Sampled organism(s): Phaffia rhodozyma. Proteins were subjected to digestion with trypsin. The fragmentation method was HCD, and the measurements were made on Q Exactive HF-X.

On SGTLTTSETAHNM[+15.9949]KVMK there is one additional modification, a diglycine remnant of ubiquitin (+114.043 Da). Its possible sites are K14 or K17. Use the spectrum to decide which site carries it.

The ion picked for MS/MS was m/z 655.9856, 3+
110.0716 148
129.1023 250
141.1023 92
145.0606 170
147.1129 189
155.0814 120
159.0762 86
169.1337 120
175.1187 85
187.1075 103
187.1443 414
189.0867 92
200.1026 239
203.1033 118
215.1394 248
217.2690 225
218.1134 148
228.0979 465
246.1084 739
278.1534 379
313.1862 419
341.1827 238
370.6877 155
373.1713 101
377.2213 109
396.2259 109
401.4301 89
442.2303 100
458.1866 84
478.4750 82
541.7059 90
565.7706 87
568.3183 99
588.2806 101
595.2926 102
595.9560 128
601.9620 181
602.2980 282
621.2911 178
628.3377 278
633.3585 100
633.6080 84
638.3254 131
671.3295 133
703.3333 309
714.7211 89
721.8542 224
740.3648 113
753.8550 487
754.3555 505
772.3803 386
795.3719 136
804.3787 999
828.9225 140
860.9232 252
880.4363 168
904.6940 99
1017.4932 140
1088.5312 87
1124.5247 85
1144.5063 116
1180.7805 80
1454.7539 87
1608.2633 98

With the modification at K14, the peptide reads SGTLTTSETAHNM[+15.9949]K[+114.0429]VMK. On the basis of y1 at 147.1129, y2 at 278.1534 and y3 at 377.2213, the site that fits is K14, not K17.

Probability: 0.99
Matched peaks: 804.38 y13++, 246.11 b3, 754.36 y12++ M+1, 753.86 y12++, 228.10 b3-H2O, 187.14 int. TL-CO, 772.38 y13-CH4SO++, 278.15 y2, 703.33 y11++, 860.92 y14++, 129.10 y1-H2O, 215.14 int. TL, 341.18 b4-H2O, 721.85 y12-CH4SO++, 147.11 y1, 145.06 b2, 880.44 y6, 110.07 immonium H, 218.11 a3, 828.92 y14-CH4SO++, 1017.49 y7, 795.37 b14++, 671.33 y11-CH4SO++, 203.10 int. TT, 377.22 y3, 595.29 y9++, 442.23 b5-H2O, 189.09 int. TS, 1088.53 y8, 159.08 int. GT